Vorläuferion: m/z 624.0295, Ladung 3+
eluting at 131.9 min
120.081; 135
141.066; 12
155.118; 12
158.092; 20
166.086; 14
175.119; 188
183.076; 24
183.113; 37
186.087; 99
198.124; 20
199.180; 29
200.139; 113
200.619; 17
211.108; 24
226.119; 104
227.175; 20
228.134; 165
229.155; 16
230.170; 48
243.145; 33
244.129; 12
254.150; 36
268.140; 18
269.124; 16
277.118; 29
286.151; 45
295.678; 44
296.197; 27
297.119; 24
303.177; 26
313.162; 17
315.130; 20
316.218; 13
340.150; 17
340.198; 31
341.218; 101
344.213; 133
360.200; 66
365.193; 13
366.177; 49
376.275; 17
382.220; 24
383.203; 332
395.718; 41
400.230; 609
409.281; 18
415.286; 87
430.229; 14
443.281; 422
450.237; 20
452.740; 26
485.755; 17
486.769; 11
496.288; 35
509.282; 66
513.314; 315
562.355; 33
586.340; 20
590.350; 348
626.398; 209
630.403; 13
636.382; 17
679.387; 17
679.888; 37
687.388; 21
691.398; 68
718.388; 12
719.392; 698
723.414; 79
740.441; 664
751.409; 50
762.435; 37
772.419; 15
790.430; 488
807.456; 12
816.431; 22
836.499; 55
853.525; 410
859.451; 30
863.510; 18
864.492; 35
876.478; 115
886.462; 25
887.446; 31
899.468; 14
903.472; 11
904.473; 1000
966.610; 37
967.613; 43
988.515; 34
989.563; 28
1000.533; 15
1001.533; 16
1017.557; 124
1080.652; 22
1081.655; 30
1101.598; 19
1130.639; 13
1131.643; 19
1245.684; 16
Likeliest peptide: (tmt)-NVFEANILNLLPQR, secure
Modifications: a TMT 6/10/11-plex tag on the N-terminus | Molecular formula: C82[13C]4H141N22[15N]O23 | Precursor mass error: -0.5 ppm | Cleavages seen: 13 of 13 | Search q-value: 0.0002 | Precursor neutral mass: 1869.067 Da
Fragment annotation: 175.12 y1 | 303.18 y2 | 400.23 y3 | 200.62 y3++ | 513.31 y4 | 626.40 y5 | 740.44 y6 | 853.53 y7 | 966.61 y8 | 1080.65 y9 | 344.21 b1 | 443.28 b2 | 590.35 b3 | 719.39 b4 | 790.43 b5 | 904.47 b6 | 1017.56 b7 | 1130.64 b8 | 158.09 y1-NH3 | 286.15 y2-NH3 | 382.22 y3-H2O | 383.20 y3-NH3 | 496.29 y4-NH3 | 723.41 y6-NH3 | 836.50 y7-NH3 | 772.42 b5-H2O | 886.46 b6-H2O | 887.45 b6-NH3 | 1000.53 b7-NH3 | 316.22 a1 | 415.29 a2 | 562.36 a3 | 691.40 a4 | 762.44 a5 | 876.48 a6 | 989.56 a7 | 186.09 internal AN | 198.12 internal PQ-CO | 199.18 internal IL-CO | 200.14 internal NI-CO | 226.12 internal PQ | 227.18 internal IL | 228.13 internal NI | 277.12 internal FE | 297.12 internal EAN-H2O | 315.13 internal EAN | 341.22 internal NIL | 120.08 immonium F | 230.17 tag ion | 967.61 y8 isotope | 1001.53 b7-NH3 isotope | 1081.66 y9 isotope

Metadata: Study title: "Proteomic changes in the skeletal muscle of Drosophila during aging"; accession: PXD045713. Material from Drosophila melanogaster was analysed. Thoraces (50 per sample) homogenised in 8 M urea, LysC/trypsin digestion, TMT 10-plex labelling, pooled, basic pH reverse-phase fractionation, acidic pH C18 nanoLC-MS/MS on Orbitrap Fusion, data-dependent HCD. Conditions of this sample: run type: fraction series; strain: w1118; material: thorax (skeletal muscle), male; mixed conditions: age 1 week and 8 weeks; fraction: 13. The protease here was trypsin. Setup: Orbitrap Fusion, HCD.